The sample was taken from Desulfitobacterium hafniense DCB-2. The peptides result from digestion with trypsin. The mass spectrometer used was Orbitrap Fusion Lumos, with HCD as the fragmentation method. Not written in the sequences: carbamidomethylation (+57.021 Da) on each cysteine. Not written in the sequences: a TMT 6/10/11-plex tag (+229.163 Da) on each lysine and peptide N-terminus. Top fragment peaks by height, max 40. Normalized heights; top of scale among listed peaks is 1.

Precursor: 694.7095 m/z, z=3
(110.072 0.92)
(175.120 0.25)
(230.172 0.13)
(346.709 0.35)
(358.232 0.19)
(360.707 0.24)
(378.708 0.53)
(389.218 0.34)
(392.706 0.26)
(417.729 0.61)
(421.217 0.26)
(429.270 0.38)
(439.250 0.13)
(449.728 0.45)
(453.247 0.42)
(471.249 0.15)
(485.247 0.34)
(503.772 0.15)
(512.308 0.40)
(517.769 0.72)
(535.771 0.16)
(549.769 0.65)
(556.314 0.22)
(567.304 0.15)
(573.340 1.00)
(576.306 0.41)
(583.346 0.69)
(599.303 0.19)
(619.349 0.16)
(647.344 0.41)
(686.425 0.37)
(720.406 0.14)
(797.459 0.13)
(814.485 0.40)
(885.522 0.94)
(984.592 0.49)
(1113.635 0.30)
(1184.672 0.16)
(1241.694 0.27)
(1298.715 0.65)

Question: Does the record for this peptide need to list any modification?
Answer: Yes, the peptide has oxidation on M3.

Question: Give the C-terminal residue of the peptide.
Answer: Arginine [R].

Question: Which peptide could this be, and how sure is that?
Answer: QAM[+15.9949]AHGGAEVAQLPTLSR (99%)

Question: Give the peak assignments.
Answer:
y5	573.340
y8	885.522
imm(H)	110.072
b4-CH4SO	583.346
y13	1298.715
b9^2+	549.769
y9	984.592
b7^2+	449.728
b3	576.306
b4	647.344
y7	814.485
b3-CH4SO	512.308
b2	429.270
y6	686.425
b8^2+	485.247
y10	1113.635
y12	1241.694
b6^2+	421.217
b5^2+	392.706
y1	175.120
y5-NH3	556.314
b1	358.232
b10^2+	599.303
a4	619.349
y11	1184.672
b5-CH4SO	720.406
y7-NH3	797.459
tag ion	230.172

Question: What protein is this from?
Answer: Beta-lactamase domain protein (Dhaf_2788, B8FX93), residues 493 to 510.